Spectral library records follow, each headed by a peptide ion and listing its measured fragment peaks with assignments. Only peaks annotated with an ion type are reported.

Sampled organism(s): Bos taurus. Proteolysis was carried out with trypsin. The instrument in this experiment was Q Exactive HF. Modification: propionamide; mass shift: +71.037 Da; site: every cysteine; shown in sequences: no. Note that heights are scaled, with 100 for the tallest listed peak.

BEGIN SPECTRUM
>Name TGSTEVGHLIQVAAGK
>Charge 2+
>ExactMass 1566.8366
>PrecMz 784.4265
110.071, 16 = immonium H
129.102, 47 = y1-H2O
130.087, 26 = y1-NH3
147.113, 36 = y1
204.134, 96 = y2
275.171, 68 = y3
329.145, 17 = b4-H2O
346.207, 61 = y4
445.276, 29 = y5
557.258, 21 = b6-H2O
562.287, 32 = b11^2
573.335, 30 = y6
661.877, 20 = y13^2
686.413, 21 = y7
733.897, 21 = y15^2
775.916, 33 = precursor-NH3^2
799.498, 31 = y8
882.431, 29 = b9
936.566, 36 = y9
993.581, 100 = y10
995.513, 26 = b10
1092.650, 46 = y11
1123.565, 49 = b11
1222.650, 48 = b12
END SPECTRUM
Confidence: almost certain

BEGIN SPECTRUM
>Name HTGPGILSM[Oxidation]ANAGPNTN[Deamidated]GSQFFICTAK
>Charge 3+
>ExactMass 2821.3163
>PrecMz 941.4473
212.103, 23 = internal-PN
216.097, 8 = internal-NT
218.150, 15 = y2
239.113, 20 = b2
269.124, 7 = internal-GPN
313.151, 14 = internal-PNT
319.197, 26 = y3
493.242, 100 = y4
535.294, 11 = a6
545.277, 17 = b6-H2O
563.291, 32 = b6
574.779, 12 = b12-H2O^2
575.275, 14 = b12-NH3^2
583.782, 20 = b12^2
606.324, 34 = y5
658.363, 16 = b7-H2O
676.382, 42 = b7
753.396, 38 = y6
763.410, 11 = b8
791.375, 25 = y14-H2O^2
791.867, 33 = y14-NH3^2
800.375, 32 = y14^2
819.878, 19 = y15-H2O^2
828.896, 14 = y15^2
900.468, 41 = y7
910.437, 21 = b9
981.482, 17 = b10
1028.523, 13 = y8
1095.526, 22 = b11
1102.566, 10 = b12-CH4SO
1115.553, 21 = y9
1148.542, 10 = b12-H2O
1149.542, 12 = b12-NH3
1159.579, 26 = b13-CH4SO
1166.560, 44 = b12
1172.579, 34 = y10
1205.579, 10 = b13-H2O
1206.561, 13 = b13-NH3
1223.584, 69 = b13
1287.606, 54 = y11
1388.655, 27 = y12
1599.743, 20 = y14
1639.754, 11 = y15-NH3
1656.775, 27 = y15
END SPECTRUM
Confidence: almost certain

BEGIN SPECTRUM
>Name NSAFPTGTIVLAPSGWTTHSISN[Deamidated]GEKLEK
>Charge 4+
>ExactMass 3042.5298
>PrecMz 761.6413
213.160, 7 = internal-IV
242.115, 3 = internal-PSG
245.125, 8 = a3
255.110, 9 = b3-H2O
256.094, 4 = b3-NH3
273.120, 41 = b3
357.177, 7 = internal-PTGT
389.241, 9 = y3
392.194, 3 = a4
420.188, 10 = b4
470.265, 9 = internal-PTGTI
517.335, 5 = y4
569.331, 15 = internal-PTGTIV
624.642, 14 = y17^3
648.317, 4 = y18^3
672.339, 4 = y12^2
703.402, 21 = y6
758.347, 9 = b8-H2O
759.344, 9 = b8-NH3
776.359, 8 = b8
818.420, 8 = y7
835.418, 3 = y15-H2O^2
844.416, 8 = y15^2
871.427, 11 = b9-H2O
872.424, 12 = b9-NH3
875.462, 5 = y25^3
887.936, 13 = y16^2
889.442, 15 = b9
905.459, 12 = y8
927.456, 17 = y17-H2O^2
936.463, 100 = y17^2
962.980, 5 = y18-H2O^2
970.501, 7 = b10-H2O
971.496, 10 = b10-NH3
971.982, 36 = y18^2
988.509, 10 = b10
1018.554, 4 = y9
1028.522, 27 = y19^2
1078.058, 11 = y20^2
1078.558, 16 = y20^2+i
1105.577, 10 = y10
1134.608, 5 = y21^2
1242.639, 7 = y11
1343.688, 5 = y12
1444.747, 5 = y13
END SPECTRUM
Confidence: almost certain

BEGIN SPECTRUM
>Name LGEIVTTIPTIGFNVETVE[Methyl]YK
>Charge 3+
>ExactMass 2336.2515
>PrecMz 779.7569
171.113, 53 = b2
181.097, 22 = internal-PT-H2O
187.143, 33 = internal-TI-CO
197.128, 18 = internal-TI-H2O
199.109, 35 = internal-PT
215.138, 22 = internal-TI
229.117, 20 = internal-VE
243.132, 24 = internal-EI
300.156, 99 = b3
310.175, 50 = y2
385.243, 20 = a4
399.223, 26 = internal-GEIV
413.241, 35 = b4
435.219, 28 = y3-H2O
453.234, 36 = y3
512.306, 26 = b5
552.302, 32 = y4
653.353, 42 = y5
696.393, 53 = b7-H2O
714.397, 24 = b7
755.889, 48 = y13^2
782.388, 100 = y6
809.478, 29 = b8-H2O
827.481, 27 = b8
881.452, 50 = y7
995.500, 77 = y8
1142.573, 41 = y9
1199.587, 76 = y10
1312.664, 43 = y11
1510.776, 51 = y13
END SPECTRUM
Confidence: highly likely